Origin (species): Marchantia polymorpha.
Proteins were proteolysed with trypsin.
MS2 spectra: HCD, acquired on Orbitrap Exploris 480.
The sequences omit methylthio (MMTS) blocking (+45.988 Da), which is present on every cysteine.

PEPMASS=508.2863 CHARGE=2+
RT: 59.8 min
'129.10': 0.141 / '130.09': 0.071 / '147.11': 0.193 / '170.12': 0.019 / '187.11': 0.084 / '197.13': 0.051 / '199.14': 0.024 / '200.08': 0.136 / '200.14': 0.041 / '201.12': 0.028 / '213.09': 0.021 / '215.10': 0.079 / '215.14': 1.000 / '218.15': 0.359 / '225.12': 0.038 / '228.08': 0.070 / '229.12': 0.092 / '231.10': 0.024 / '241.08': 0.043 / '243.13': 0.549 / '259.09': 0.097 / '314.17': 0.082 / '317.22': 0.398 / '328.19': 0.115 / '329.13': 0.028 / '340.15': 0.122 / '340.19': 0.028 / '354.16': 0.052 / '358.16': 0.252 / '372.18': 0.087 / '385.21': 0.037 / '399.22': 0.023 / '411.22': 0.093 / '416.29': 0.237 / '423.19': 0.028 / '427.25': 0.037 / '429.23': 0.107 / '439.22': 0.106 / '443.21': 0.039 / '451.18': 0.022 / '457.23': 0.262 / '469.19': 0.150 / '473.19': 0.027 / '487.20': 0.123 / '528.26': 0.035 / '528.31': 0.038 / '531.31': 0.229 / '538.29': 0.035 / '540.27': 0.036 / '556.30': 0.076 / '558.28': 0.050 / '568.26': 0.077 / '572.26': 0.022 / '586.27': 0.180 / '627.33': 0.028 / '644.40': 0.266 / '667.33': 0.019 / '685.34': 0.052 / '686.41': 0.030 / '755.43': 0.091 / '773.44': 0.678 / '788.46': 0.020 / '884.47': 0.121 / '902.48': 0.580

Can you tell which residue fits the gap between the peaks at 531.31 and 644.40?
gap=113.09; residue=leucine or isoleucine (L/I); residue mass=113.08

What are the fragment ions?
- y1 +K, 147.11
- y2 +A, 218.15
- y3 +V, 317.22
- y4 +V, 416.29
- y5 +D, 531.31
- y6 +L, 644.40
- y7 +E, 773.44
- y8 +E, 902.48
- b2 +IE, 243.13
- b3 +E, 372.18
- y1-H2O, 129.10
- y1-NH3, 130.09
- y2-H2O, 200.14
- y2-NH3, 201.12
- y7-H2O, 755.43
- y8-H2O, 884.47
- b2-H2O, 225.12
- b3-H2O, 354.16
- a2, 215.14
- int. DV-CO, 187.11
- int. VV, 199.14
- int. DV, 215.10
- int. LD, 229.12
- int. EE-CO, 231.10
- int. EE-H2O, 241.08
- int. EE, 259.09
- int. DVV, 314.17
- int. LDV, 328.19
- int. ELD-H2O, 340.15
- int. ELD, 358.16
- int. DVVA, 385.21
- int. LDVV, 427.25
- int. ELDV, 457.23
- int. EELD, 487.20

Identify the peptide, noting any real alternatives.
- IEELDVVAK (near certain)